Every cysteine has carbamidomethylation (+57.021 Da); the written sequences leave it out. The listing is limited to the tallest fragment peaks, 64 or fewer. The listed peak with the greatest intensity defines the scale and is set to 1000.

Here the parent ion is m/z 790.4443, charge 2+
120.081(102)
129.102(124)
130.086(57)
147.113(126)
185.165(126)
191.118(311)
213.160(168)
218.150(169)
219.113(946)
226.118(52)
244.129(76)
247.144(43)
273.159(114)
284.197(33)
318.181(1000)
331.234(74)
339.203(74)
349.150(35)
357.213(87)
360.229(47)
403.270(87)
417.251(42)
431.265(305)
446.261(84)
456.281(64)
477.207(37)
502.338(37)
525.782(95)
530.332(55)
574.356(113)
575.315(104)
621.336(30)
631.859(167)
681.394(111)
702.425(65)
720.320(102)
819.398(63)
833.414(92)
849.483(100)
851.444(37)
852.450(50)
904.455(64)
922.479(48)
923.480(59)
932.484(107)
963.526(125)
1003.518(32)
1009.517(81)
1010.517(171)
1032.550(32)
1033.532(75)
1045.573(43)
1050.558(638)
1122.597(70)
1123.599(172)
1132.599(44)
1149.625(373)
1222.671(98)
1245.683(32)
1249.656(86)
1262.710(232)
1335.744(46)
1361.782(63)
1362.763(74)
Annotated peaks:
147.113,y1
218.150,y2
331.234,y3
446.261,y4
574.356,y5
849.483,y7
963.526,y8
1050.558,y9
525.782,y9++
1149.625,y10
575.315,y10++
1262.710,y11
631.859,y11++
1361.782,y12
681.394,y12++
219.113,b2
318.181,b3
431.265,b4
530.332,b5
1249.656,b11
129.102,y1-H2O
130.086,y1-NH3
1032.550,y9-H2O
1033.532,y9-NH3
1132.599,y10-NH3
1245.683,y11-NH3
191.118,a2
403.270,a4
502.338,a5
185.165,internal VL-CO
213.160,internal VL
244.129,internal KD
247.144,internal FV
349.150,internal SNF
357.213,internal KDI
360.229,internal FVL
477.207,internal SNFQ
120.081,imm. F
Best candidate: AFVLVSNFQKDIAK
How sure: high
Share of listed intensity explained: 78%
Backbone bonds with an ion: 11 of 13
Observed mass: 1578.874 Da

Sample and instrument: Sample details: run type: standard. Ions fragmented via HCD. The sample consists of synthetic peptides.